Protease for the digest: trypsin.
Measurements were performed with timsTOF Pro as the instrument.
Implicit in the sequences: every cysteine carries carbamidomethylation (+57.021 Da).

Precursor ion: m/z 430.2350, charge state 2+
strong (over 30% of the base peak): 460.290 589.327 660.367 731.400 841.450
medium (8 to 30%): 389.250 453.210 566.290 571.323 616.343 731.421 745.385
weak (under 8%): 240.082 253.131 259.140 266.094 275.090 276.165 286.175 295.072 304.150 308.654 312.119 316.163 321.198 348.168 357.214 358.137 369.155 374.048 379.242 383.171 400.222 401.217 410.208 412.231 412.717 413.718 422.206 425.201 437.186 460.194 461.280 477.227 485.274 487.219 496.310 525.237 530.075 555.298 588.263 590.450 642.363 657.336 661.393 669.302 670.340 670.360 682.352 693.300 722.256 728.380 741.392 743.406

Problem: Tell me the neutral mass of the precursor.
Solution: Using (m/z − 1.00728) × 2, the mass is 858.455 Da.

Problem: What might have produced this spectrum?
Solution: QAAEALTR
Estimated probability: 0.99
Also possible: none close

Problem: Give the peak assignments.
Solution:
b3-H2O	253.131
y2-NH3	259.140
y2	276.165
int(ALT)	286.175
y3	389.250
b5-H2O	453.210
y4	460.290
b6-H2O	566.290
y5-H2O	571.323
y5	589.327
y6-H2O	642.363
y6	660.367
y7	731.400

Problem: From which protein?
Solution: DNA-directed DNA polymerase (CCNA_03867, A0A0H3CCP5), residues 99 to 106.